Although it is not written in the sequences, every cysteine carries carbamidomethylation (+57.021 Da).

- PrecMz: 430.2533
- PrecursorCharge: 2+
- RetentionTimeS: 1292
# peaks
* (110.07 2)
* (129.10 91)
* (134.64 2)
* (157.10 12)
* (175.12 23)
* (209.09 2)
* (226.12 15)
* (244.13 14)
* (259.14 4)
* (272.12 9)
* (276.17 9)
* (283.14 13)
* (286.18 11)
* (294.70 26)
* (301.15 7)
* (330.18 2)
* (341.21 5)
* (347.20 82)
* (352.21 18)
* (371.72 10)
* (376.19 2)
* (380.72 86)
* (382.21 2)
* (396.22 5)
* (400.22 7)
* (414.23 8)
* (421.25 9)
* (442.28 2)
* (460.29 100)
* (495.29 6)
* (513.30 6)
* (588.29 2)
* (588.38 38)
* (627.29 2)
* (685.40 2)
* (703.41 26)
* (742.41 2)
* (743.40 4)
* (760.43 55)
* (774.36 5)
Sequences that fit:
- VGDKIATR (99%)
Modifications: none
Backbone bonds with an ion: 7 of 7
Residues whose order the peaks leave open: none
Fragment ions:
129.10: a2
157.10: b2
175.12: y1
244.13: a3
259.14: y2-NH3
272.12: b3
276.17: y2
286.18: y5-NH3++
294.70: y5++
301.15: int(GDK)
330.18: y3-NH3
347.20: y3
352.21: y6++
371.72: y7-H2O++
380.72: y7++
382.21: b4-H2O
400.22: b4
414.23: int(GDKI)
421.25: parent-H2O++
442.28: y4-H2O
460.29: y4
495.29: b5-H2O
513.30: b5
588.38: y5
703.41: y6
742.41: y7-H2O
743.40: y7-NH3
760.43: y7

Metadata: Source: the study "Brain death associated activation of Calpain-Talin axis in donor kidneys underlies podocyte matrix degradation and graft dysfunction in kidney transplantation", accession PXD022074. The sample comes from Homo sapiens. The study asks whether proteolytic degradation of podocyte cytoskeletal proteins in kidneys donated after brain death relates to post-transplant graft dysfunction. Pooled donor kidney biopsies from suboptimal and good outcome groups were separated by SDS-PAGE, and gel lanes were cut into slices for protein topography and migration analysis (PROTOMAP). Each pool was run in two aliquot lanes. Digestion was done with trypsin. Instrument | Q Exactive HF.